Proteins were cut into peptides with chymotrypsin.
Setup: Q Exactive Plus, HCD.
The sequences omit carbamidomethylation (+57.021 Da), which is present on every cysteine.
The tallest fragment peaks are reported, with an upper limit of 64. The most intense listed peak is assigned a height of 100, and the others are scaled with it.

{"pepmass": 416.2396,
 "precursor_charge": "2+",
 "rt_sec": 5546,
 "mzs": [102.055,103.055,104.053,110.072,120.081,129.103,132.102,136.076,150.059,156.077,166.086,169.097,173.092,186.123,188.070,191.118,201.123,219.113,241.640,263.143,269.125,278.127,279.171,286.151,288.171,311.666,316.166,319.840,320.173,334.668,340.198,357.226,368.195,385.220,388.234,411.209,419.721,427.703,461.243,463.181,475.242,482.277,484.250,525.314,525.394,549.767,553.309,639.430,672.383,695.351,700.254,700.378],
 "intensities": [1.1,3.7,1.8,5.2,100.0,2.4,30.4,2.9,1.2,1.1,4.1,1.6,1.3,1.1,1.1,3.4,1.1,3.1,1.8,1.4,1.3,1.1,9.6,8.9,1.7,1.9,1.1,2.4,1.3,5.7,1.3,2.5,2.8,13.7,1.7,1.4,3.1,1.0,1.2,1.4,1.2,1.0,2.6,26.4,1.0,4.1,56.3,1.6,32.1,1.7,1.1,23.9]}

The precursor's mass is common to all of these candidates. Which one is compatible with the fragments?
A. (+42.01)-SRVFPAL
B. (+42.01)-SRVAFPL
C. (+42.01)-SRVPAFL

Result: C, (+42.01)-SRVPAFL. Matching b and y ions: 4 for A, 4 for B and 8 for C.

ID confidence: high, 98%
Peak labels:
- a_1, 102.06
- imm(F), 120.08
- y_1, 132.10
- PA internal, 169.10
- AF-CO internal, 191.12
- AF internal, 219.11
- b_4²⁺, 241.64
- b_2-NH3, 269.13
- y_2, 279.17
- b_2, 286.15
- PAF internal, 316.17
- a_3, 357.23
- b_3-NH3, 368.20
- b_3, 385.22
- b_4, 482.28
- a_5, 525.31
- b_5, 553.31
- a_6, 672.38
- b_6, 700.38